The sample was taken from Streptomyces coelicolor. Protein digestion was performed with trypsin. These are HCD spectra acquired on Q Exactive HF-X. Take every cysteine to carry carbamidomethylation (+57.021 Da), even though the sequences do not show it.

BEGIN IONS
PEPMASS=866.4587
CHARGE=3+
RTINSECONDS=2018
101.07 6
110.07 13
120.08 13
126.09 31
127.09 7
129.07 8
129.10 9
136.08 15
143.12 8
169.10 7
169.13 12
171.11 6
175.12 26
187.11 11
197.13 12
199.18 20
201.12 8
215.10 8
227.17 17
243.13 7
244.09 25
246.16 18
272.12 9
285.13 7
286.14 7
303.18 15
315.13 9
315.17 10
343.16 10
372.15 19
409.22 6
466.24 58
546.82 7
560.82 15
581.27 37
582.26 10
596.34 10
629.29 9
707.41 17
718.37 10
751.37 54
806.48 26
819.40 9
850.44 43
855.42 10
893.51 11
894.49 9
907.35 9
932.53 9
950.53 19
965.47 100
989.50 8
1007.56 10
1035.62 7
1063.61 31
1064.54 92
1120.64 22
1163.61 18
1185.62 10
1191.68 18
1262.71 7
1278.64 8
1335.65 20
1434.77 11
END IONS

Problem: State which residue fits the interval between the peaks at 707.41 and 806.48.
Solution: Peak-to-peak difference 99.07; matches valine (V), residue mass 99.07.

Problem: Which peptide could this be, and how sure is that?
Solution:
* IILTHEVSGLGAAGDVVDVK[Acetyl]DGYAR (high)

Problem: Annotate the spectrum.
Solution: 175.12 (y1); 246.16 (y2); 409.22 (y3); 466.24 (y4); 581.27 (y5); 751.37 (y6); 850.44 (y7); 965.47 (y8); 1064.54 (y9); 1163.61 (y10); 1278.64 (y11); 1335.65 (y12); 227.17 (b2); 707.41 (b6); 806.48 (b7); 893.51 (b8); 950.53 (b9); 1063.61 (b10); 1120.64 (b11); 560.82 (b11^2); 1191.68 (b12); 596.34 (b12^2); 1262.71 (b13); 1434.77 (b15); 932.53 (b9-H2O); 199.18 (a2); 1035.62 (a10); 101.07 (internal GA-CO); 129.07 (internal GA); 169.10 (internal VS-H2O); 171.11 (internal GL); 187.11 (internal VS); 215.10 (internal DV); 244.09 (internal AGD); 272.12 (internal GDV); 286.14 (internal K[Acetyl]D); 315.13 (internal AAGD); 315.17 (internal SGLG); 343.16 (internal K[Acetyl]DG); 110.07 (H immonium); 126.09 (K(ac)-NH3 immonium); 136.08 (Y immonium); 143.12 (K(ac) immonium)

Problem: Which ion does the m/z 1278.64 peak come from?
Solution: Identity of m/z 1278.64: y11 - the last 11 residues (DVVDVKDGYAR), charge 1+.

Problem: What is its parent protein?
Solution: Large ribosomal subunit protein bL9 (rplI, Q9X8U5), residues 3 to 27.

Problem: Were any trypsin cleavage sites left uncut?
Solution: No missed cleavages.